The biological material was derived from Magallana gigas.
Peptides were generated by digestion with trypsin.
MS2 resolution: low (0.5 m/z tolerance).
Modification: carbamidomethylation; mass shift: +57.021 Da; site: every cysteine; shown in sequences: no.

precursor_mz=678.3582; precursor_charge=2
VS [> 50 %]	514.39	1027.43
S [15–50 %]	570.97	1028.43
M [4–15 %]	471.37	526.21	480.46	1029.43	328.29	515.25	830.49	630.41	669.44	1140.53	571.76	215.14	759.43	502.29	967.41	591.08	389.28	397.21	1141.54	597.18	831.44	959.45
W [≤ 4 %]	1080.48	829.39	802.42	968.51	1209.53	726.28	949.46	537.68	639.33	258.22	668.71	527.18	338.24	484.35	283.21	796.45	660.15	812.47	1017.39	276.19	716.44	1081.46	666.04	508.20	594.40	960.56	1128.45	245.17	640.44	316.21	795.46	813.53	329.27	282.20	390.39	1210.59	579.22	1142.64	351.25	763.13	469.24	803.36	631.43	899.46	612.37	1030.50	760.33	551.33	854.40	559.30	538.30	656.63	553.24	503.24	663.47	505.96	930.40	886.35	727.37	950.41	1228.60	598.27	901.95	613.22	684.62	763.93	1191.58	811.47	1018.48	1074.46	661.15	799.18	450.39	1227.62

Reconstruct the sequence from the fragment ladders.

Neutral mass 1354.702 Da (precursor m/z 678.3582, 2+).

y series from the C-terminal end, starting value H2O + H+ (19.018):
y2 276.19: +257.17 = a gap, perhaps A + W, or C(+57.02) + P, or E + K/Q, or R + T
y3 389.28: +113.09 = L/I
y4 502.29: +113.01 = L/I
y5 630.41: +128.12 = K/Q
y6 759.43: +129.02 = E
y7 830.49: +71.06 = A
y8 959.45: +128.96 = E
Last y -> MH+ (whole peptide): 396.26 = a gap, not read here

The b-ion series, read from the N-terminus, with a start of 1.007 (one proton):
b 397.21: +396.20 = a gap, not read here
b 526.21: +129.00 = E
b 597.18: +70.97 = A
b 726.28: +129.10 = E
b 967.41: +241.13 = a gap, perhaps K/Q + L/I
b 1080.48: +113.07 = L/I
b 1209.53: +129.05 = E
Taking water and the last b ion from MH+ leaves 128.17 = K/Q

Sequence with mass gaps: [396.20]EAE(K/Q)LLE(K/Q). Any L could be I.

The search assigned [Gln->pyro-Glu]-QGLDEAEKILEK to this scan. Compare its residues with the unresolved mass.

- [Gln->pyro-Glu]-QGLD: calculated 396.164, observed 396.20
Peptide mass: 1354.698 Da (calculated).

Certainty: 0.99
Explained peaks: y2-H2O = 258.22, y2 = 276.19, y3 = 389.28, y3 isotope = 390.39, b4 = 397.21, y8-H2O++ = 471.37, y8++ = 480.46, y4-H2O = 484.35, y4 = 502.29, y4 isotope = 503.24, b5 = 526.21, b5 isotope = 527.18, b6 = 597.18, b6 isotope = 598.27, y5 = 630.41, y5 isotope = 631.43, precursor-H2O++ = 669.44, b7 = 726.28, b7 isotope = 727.37, y6 = 759.43, y6 isotope = 760.33, y7-H2O = 812.47, y7 = 830.49, y7 isotope = 831.44, b9-H2O = 949.46, y8 = 959.45, y8 isotope = 960.56, b9 = 967.41, b9 isotope = 968.51, b10 = 1080.48, b10 isotope = 1081.46, b11 = 1209.53, b11 isotope = 1210.59